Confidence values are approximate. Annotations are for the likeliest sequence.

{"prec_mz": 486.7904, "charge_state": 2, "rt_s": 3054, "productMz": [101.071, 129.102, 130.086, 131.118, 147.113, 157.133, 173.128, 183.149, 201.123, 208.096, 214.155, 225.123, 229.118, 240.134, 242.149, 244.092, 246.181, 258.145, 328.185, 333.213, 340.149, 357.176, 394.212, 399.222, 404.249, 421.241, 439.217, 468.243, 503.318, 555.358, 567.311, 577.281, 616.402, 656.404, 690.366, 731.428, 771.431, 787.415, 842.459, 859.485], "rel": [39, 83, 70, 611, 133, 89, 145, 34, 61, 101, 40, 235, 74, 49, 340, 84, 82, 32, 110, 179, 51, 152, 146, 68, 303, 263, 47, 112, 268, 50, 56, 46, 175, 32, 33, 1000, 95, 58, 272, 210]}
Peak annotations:
| m/z | ion |
|---|---|
| 147.113 | y1 |
| 246.181 | y2 |
| 333.213 | y3 |
| 404.249 | y4 |
| 503.318 | y5 |
| 616.402 | y6 |
| 731.428 | y7 |
| 859.485 | y8 |
| 242.149 | b2 |
| 357.176 | b3 |
| 129.102 | y1-H2O |
| 130.086 | y1-NH3 |
| 842.459 | y8-NH3 |
| 421.241 | y8-H2O++ |
| 225.123 | b2-NH3 |
| 340.149 | b3-NH3 |
| 214.155 | a2 |
| 201.123 | int(DI-CO) |
| 229.118 | int(DI) |
| 240.134 | int(VAS-H2O) |
| 244.092 | int(QD) |
| 258.145 | int(VAS) |
| 328.185 | int(DIV) |
| 399.222 | int(DIVA) |
| 101.071 | immonium Q |
Rank 1: LQDIVASVK - high, 99%
Modified residues: none
Chemical formula: C43H77N11O14
Mass error: +1.1 ppm
Intensity explained: 73%
Protein's organism: Marchantia polymorpha
Observed mass: 971.566 Da
Order taken from the database: none

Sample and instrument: The sample originates from Marchantia polymorpha. Recorded for this sample: run type: fraction series; material: thallus with rhizoids; pooled conditions: Tak-1, Tak-2, Mpfer-1, Mpmri-1; extract: strong cation exchange fractionation; fraction: SCX fraction 5. For digestion, trypsin was used. Recorded with HCD fragmentation (instrument: Q Exactive Plus).